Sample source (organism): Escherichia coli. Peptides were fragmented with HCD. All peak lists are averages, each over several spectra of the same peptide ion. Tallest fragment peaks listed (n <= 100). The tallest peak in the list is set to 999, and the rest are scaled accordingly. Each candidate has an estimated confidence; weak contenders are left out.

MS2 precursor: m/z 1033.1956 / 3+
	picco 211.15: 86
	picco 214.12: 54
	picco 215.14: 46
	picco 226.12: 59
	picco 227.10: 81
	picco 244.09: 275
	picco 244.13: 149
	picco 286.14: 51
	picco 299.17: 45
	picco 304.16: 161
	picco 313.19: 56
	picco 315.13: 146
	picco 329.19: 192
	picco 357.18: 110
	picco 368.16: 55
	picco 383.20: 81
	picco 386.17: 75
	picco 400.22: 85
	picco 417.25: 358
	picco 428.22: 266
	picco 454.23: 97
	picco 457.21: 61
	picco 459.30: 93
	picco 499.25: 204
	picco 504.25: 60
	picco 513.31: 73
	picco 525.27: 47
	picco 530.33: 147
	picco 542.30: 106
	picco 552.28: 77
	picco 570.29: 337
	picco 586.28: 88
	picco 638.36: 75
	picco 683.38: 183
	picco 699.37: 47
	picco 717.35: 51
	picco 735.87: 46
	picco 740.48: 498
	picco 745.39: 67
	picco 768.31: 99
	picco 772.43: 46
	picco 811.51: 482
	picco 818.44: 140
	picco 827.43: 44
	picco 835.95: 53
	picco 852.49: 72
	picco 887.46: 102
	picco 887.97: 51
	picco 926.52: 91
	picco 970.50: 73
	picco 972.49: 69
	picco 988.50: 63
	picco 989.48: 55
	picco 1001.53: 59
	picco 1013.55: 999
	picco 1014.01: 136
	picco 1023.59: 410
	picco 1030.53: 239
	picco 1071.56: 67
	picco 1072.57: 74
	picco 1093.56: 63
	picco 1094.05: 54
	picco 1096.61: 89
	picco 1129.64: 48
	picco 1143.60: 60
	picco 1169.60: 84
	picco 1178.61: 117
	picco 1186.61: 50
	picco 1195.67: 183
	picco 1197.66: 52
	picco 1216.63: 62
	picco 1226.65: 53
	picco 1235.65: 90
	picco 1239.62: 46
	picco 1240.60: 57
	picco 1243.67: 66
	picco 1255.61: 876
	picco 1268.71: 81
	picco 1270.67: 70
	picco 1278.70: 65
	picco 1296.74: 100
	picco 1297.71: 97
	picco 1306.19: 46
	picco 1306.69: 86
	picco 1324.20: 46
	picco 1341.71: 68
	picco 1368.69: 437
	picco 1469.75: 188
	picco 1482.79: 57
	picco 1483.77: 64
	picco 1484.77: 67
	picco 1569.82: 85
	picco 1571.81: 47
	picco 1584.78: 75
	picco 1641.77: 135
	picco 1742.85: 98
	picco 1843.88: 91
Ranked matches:
#1 AGDIAAAIGLKDVTTGDTLC[+57.0215]D[+15.9949]PDAPIILER: high, 99%
Chemical formula: C132H221N35O48S
Backbone bonds with an ion: 19 of 29
Source protein: Elongation factor G (fusA, P0A6M8)
Species: Escherichia coli
Peak assignments: 211.15 is int PI | 214.12 is int AAA | 215.14 is int TL | 244.09 is b3 | 244.13 is int KD | 286.14 is int GDI | 304.16 is y2 | 313.19 is int AAIG | 329.19 is a4 | 357.18 is b4 | 400.22 is y3-NH3 | 417.25 is y3 | 428.22 is b5 | 499.25 is b6 | 513.31 is y4-NH3 | 530.33 is y4 | 542.30 is a7 | 552.28 is b7-H2O | 570.29 is b7 | 683.38 is b8 | 740.48 is y6 | 811.51 is y7 | 827.43 is b18-NH3^2+ | 835.95 is b18^2+ | 926.52 is y8 | 972.49 is b20^2+ | 1023.59 is y9 | 1096.61 is b12 | 1195.67 is b13 | 1268.71 is a14 | 1278.70 is b14-H2O | 1296.74 is b14 | 1569.82 is b17